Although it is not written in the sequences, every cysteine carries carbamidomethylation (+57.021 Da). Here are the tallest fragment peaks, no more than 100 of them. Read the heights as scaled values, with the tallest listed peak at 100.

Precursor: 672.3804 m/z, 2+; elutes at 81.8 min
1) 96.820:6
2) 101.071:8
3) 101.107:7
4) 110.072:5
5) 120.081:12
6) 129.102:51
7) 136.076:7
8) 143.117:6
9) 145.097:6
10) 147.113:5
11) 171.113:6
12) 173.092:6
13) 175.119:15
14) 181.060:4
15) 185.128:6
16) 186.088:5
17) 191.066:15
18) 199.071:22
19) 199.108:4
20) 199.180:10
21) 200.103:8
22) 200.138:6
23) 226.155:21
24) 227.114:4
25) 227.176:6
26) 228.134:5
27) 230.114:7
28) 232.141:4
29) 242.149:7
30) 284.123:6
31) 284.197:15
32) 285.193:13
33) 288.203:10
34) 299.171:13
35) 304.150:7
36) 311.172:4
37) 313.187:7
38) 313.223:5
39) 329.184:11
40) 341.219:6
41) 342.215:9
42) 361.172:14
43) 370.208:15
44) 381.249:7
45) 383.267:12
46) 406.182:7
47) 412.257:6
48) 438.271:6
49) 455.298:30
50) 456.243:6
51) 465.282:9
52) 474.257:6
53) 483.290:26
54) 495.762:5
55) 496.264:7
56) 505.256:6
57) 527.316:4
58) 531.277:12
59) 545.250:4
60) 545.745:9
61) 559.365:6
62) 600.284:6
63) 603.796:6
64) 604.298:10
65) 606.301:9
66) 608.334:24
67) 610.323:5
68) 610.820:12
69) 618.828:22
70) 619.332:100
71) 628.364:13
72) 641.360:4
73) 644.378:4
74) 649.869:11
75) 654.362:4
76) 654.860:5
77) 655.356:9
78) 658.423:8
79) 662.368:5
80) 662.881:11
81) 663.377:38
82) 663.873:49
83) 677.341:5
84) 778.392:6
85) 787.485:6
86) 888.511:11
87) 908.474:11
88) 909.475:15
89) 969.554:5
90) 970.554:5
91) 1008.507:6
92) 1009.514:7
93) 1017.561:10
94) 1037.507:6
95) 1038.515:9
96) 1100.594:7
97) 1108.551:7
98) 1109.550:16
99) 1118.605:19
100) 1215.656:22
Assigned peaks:
mz,ion
663.873,precursor-NH3^2
663.377,precursor-H2O^2
608.334,y11^2
1215.656,y11
226.155,b2
1118.605,y10
175.119,y1
888.511,y8
1017.561,y9
658.423,y6
101.107,a1
1100.594,y10-H2O
456.243,b4
232.141,y2
Match: KPTETEVIITGR, 99%
Modifications: none
Formula: C58H102N16O20
Theoretical neutral mass: 1342.7456 Da
Mass error: +0.5 ppm
Backbone bonds with an ion: 7 of 11
Precursor neutral mass: 1342.746 Da

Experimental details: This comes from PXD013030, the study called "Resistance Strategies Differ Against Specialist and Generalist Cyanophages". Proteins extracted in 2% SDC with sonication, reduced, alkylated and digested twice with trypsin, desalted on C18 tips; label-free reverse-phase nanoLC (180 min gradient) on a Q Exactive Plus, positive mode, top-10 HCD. Recorded for this sample: organism: Synechococcus; treatment: uninfected. Proteins were cut into peptides with trypsin. Dissociation method: HCD.